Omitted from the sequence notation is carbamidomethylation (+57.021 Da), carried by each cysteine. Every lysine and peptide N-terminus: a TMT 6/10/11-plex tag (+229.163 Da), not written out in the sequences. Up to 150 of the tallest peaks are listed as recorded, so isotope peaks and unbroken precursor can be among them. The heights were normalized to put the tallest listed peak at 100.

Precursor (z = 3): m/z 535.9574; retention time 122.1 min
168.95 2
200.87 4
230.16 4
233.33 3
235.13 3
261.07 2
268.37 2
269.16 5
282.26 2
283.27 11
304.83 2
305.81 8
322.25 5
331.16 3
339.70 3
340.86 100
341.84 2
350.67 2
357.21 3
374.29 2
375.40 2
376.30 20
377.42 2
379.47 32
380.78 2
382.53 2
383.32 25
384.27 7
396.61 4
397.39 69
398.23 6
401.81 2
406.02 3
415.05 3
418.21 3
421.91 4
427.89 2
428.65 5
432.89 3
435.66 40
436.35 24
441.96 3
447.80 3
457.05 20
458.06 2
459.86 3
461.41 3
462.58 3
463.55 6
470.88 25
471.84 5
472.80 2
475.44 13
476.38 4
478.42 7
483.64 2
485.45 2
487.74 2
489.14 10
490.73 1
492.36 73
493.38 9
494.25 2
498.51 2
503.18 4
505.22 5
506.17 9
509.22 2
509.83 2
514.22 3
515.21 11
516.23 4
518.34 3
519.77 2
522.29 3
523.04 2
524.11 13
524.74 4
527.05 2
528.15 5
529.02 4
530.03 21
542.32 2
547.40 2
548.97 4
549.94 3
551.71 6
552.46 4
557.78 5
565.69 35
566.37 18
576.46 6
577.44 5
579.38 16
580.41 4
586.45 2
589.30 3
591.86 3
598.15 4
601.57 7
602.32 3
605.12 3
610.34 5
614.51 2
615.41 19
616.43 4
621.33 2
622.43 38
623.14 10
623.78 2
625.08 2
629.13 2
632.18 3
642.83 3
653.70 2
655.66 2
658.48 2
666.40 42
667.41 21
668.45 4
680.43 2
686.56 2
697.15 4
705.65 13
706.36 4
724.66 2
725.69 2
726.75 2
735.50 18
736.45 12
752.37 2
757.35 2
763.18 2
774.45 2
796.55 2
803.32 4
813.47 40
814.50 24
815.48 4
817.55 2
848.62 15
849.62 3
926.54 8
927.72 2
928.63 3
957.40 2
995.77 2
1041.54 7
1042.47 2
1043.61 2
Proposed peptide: TPHDLFSSGLFR
Estimated confidence: 99%
Mods: only the fixed ones | Chemical formula: C71[13C]4H113N18[15N]O20 | Precursor error: -0.6 ppm | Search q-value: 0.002
Interpreted peaks: 283.27 b_3++ | 322.25 y_2 | 340.86 b_4++ | 397.39 b_5++ | 470.88 b_6++ | 492.36 y_4 | 493.38 y_4 isotope | 530.03 p-H2O+++ | 579.38 y_5 | 580.41 y_5 isotope | 666.40 y_6 | 667.41 y_6 isotope | 813.47 y_7 | 814.50 y_7 isotope | 926.54 y_8 | 927.72 y_8 isotope | 1041.54 y_9 | 1042.47 y_9 isotope

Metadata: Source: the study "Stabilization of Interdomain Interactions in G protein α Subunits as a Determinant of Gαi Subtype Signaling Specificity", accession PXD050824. The origin of the sample is Homo sapiens. Proteins were proteolysed with trypsin. Run on Orbitrap Fusion, fragmented with CID. Fragment tolerance: 0.5 m/z.